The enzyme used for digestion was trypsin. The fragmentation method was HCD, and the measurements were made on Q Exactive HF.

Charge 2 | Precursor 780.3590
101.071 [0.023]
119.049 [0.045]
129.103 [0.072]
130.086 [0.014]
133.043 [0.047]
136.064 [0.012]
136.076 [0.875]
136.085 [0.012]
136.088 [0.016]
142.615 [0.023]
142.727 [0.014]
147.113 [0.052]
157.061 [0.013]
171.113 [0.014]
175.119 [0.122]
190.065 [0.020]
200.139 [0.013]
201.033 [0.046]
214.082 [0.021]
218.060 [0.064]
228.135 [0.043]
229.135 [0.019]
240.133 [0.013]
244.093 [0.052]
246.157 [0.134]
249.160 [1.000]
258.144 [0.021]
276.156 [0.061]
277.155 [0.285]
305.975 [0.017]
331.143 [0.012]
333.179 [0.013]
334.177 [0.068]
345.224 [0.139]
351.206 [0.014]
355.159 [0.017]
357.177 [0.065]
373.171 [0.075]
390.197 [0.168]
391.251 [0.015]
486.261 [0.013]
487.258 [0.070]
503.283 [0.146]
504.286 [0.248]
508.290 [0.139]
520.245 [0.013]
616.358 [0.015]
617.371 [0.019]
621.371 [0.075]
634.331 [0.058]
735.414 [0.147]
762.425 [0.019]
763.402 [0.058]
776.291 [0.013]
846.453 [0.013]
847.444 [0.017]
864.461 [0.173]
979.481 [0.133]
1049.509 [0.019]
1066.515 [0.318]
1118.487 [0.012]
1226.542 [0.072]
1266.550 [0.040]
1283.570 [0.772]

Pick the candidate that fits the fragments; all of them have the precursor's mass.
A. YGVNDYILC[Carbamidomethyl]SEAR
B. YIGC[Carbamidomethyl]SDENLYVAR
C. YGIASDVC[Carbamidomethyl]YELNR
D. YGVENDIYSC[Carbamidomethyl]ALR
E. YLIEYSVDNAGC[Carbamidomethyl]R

YIGC[Carbamidomethyl]SDENLYVAR, choice B. The counts of b and y ions that match are 2 for A, 13 for B, 3 for C, 1 for D and 3 for E.

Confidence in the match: very strong, 99%
Peak labels: 175.119 y1, 246.157 y2, 345.224 y3, 508.290 y4, 621.371 y5, 735.414 y6, 864.461 y7, 979.481 y8, 1066.515 y9, 1226.542 y10, 1283.570 y11, 277.155 b2, 334.177 b3, 846.453 y7-H2O, 1266.550 y11-NH3, 249.160 a2, 171.113 int IG, 190.065 int GC[Carbamidomethyl]-CO, 200.139 int NL-CO, 218.060 int GC[Carbamidomethyl], 228.135 int NL, 244.093 int EN, 331.143 int IGC[Carbamidomethyl], 357.177 int ENL, 133.043 imm(C(cam)), 136.076 imm(Y)